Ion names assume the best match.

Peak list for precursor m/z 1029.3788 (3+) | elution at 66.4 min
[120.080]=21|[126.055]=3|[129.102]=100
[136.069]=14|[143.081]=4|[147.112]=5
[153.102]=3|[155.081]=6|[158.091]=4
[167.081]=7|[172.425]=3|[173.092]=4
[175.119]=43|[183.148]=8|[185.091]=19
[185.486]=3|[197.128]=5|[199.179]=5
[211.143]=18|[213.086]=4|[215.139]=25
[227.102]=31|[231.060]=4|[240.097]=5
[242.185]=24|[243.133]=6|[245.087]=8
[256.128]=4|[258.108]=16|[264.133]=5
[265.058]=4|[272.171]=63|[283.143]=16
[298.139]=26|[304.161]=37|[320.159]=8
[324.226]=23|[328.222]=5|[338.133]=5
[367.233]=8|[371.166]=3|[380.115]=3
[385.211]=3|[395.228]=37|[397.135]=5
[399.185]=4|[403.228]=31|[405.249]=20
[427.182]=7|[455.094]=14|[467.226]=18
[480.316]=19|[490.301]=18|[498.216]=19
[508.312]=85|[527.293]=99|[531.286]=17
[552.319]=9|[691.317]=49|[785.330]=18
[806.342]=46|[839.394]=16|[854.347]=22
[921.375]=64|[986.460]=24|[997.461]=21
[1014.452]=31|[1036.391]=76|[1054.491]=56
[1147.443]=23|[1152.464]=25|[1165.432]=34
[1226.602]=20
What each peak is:
mz,ion
175.119,y1
304.161,y2
403.228,y3
531.286,y4
691.317,y5
806.342,y6
921.375,y7
1036.391,y8
1165.432,y9
242.185,b2
405.249,b3
552.319,b4
986.460,b8
158.091,y1-NH3
120.080,immonium F
Sequence: IKYFGFDDLS(ph)ES(ph)EDDEDDDC(cam)QVER
How sure: secure
Modified residues: phosphorylation on S10, phosphorylation on S12 and carbamidomethylation on C20
Formula: C122H178N30O58P2S
Calculated monoisotopic mass: 3085.1097 Da
Precursor mass error: +1.6 ppm
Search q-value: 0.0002
Source protein: Wings apart-like protein homolog (WAPL, Q7Z5K2)
Measured neutral mass: 3085.115 Da

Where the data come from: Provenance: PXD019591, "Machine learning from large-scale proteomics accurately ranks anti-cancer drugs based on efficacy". The specimen is from Homo sapiens. The sample: material: cancer cell line. Proteolysis: trypsin. The peptides were measured on Q Exactive Plus.